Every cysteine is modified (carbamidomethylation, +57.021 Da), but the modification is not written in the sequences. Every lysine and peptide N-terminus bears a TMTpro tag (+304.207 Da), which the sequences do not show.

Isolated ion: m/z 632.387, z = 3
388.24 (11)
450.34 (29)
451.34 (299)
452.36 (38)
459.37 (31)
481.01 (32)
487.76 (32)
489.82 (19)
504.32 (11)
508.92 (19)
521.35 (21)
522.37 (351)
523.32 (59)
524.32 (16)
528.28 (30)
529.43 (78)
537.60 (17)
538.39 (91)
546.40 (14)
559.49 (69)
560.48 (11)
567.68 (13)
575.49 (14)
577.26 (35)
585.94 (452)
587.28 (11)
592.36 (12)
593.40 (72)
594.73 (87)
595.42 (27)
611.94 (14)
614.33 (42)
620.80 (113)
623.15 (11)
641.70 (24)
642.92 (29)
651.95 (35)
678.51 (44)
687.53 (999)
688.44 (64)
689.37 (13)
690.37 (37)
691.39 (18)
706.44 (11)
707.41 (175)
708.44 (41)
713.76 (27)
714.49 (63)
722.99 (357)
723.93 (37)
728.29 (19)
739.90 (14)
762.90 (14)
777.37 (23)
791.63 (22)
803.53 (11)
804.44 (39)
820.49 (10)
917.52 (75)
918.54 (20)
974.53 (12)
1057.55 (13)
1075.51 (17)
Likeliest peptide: SLGELIGTLNAAK (0.99)
Mods: only the fixed ones
Chemical formula: C72[13C]14H149N17[15N]4O25
Monoisotopic mass: 1894.1385 Da
Explained intensity: 77%
Backbone bonds with an ion: 8 of 12
Protein: Triosephosphate isomerase (TPI1, P60174)
Location: 21-33
Observed mass: 1894.139 Da
Peptide ends: one end was not made by the enzyme
Stretches of unproven order: S1-L5
Peaks accounted for:
451.34,y1
522.37,y2
593.40,y3
707.41,y4
804.44,b5
917.52,b6
459.37,b6^2
487.76,b7^2
538.39,b8^2
594.73,b9^2
651.95,b10^2
687.53,b11^2
722.99,b12^2
690.37,y4-NH3
450.34,b6-H2O^2
529.43,b8-H2O^2
585.94,b9-H2O^2
642.92,b10-H2O^2
678.51,b11-H2O^2
523.32,y2+i
708.44,y4+i
918.54,b6+i

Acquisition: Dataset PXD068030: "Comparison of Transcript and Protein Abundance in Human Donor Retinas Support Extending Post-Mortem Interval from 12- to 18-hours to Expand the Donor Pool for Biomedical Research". The sample analysed here came from Homo sapiens. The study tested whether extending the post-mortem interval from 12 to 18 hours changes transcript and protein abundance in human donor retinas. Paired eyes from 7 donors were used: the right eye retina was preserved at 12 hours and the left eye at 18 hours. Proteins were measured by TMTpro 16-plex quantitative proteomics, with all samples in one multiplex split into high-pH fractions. The sample: material: retina (macular punch inferior to fovea); mixed in multiplex: post-mortem interval 12 h and 18 h, 7 donors; fraction: high pH fraction 35% acetonitrile. Protein digestion was performed with trypsin. Spectra from Orbitrap Eclipse, fragmentation method CID. The fragment scans are low resolution (about ±0.5 m/z).